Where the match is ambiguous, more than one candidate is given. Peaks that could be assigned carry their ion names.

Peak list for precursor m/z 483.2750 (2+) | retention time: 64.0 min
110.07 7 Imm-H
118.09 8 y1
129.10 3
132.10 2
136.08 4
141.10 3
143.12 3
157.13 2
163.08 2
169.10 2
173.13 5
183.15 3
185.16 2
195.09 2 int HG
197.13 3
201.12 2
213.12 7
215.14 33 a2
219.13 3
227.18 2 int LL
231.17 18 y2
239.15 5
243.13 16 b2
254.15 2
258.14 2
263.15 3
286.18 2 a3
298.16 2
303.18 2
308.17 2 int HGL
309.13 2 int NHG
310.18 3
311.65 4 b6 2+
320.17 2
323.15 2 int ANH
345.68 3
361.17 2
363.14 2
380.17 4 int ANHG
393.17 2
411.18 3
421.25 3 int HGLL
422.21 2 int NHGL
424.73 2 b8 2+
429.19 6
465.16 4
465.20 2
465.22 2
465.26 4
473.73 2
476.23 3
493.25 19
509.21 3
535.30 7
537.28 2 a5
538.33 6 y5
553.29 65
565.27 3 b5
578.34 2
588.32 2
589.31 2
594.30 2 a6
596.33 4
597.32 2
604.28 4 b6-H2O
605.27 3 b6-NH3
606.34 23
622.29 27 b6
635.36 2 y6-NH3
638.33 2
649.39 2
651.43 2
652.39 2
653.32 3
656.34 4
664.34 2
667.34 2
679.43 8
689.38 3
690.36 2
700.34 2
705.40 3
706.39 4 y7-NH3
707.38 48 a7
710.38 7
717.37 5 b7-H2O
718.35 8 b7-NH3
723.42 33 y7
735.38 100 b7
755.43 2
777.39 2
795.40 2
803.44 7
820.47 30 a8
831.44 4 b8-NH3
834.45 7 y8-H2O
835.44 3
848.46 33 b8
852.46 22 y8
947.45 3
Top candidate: LEANHGLLV
Match confidence: almost certain, 99%
Not ruled out: -
Calculated mass: 964.5342 Da; Error: +1.3 ppm; Source protein: Caveolae-associated protein 3 (CAVIN3, Q969G5); Location: 109-117; Organism: Homo sapiens

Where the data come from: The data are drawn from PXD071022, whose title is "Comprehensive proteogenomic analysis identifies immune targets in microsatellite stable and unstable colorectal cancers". The origin of the sample is Homo sapiens. Experimental condition: material: primary tumor tissue (large intestine); clinical group: mucinous adenocarcinoma; extract: HLA class I peptides (W6/32 immunoprecipitation). Which protease was used? None; the peptides were measured undigested. The instrument in this experiment was Orbitrap Ascend.